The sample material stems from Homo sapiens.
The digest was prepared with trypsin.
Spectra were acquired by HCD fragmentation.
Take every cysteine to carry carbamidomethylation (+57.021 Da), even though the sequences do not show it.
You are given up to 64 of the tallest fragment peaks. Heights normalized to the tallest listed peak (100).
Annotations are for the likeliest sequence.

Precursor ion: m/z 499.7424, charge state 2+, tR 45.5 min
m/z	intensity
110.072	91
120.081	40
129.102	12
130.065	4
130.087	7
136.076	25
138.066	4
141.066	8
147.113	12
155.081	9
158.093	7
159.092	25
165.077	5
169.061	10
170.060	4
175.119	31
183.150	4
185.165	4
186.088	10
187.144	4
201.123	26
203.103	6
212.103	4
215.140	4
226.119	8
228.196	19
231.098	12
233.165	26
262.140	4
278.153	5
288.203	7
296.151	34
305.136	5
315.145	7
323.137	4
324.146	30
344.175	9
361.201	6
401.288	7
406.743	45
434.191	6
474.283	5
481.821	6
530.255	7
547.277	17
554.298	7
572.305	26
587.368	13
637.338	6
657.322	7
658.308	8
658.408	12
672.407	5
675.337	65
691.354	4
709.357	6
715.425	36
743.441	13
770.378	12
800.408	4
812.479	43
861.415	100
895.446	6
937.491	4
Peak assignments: 175.119 (y(1)+), 361.201 (y(2)+), 547.277 (y(3)+), 675.337 (y(4)+), 861.415 (y(5)+), 324.146 (b(2)+), 158.093 (y(1)-NH3+), 344.175 (y(2)-NH3+), 530.255 (y(3)-NH3+), 657.322 (y(4)-H2O+), 658.308 (y(4)-NH3+), 434.191 (b(3)-H2O+), 296.151 (a(2)+), 315.145 (internal WQ), 110.072 (Imm-H), 159.092 (Imm-W)
Sequence: HWQWWR - 0.99
Mods: none | Formula: C50H59N15O8 | Precursor error: +3.1 ppm